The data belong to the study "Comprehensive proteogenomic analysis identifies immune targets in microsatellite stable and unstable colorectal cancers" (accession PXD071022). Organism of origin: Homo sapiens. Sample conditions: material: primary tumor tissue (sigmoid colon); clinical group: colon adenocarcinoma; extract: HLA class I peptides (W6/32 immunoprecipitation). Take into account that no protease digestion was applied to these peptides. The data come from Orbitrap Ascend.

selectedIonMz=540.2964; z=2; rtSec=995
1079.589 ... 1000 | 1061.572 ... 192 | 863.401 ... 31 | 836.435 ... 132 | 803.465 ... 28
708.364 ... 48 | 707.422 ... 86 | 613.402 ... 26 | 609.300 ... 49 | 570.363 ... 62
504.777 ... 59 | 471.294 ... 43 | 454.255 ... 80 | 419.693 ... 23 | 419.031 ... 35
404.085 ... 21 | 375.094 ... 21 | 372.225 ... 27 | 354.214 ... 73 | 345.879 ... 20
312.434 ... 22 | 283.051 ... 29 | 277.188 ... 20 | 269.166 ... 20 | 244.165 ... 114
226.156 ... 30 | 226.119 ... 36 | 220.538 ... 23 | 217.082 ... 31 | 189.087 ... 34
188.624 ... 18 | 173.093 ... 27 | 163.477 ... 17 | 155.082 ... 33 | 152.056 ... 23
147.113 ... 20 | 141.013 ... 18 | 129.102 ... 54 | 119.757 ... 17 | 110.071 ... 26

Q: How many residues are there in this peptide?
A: Number of residues: 10.

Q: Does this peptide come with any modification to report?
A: Modifications to report: none.

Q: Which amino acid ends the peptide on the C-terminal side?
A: K = lysine.

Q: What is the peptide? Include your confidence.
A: ATAEHVVQPK
Certainty: very strong, 99%

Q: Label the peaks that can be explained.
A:
1079.589	prec
836.435	b(8)
244.165	y(2)
707.422	y(6)
454.255	y(8)++
354.214	y(6)++
570.363	y(5)
504.777	y(9)++
129.102	y(1)-H2O
609.300	b(6)
708.364	b(7)
471.294	y(4)
226.119	b(3)-H2O
155.082	b(2)-H2O
226.156	y(2)-H2O
372.225	y(3)
173.093	b(2)
110.071	immonium H
147.113	y(1)

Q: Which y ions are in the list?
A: y1, y2, y3, y4, y5, y6, y8 and y9.

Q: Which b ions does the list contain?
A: b2, b6, b7 and b8.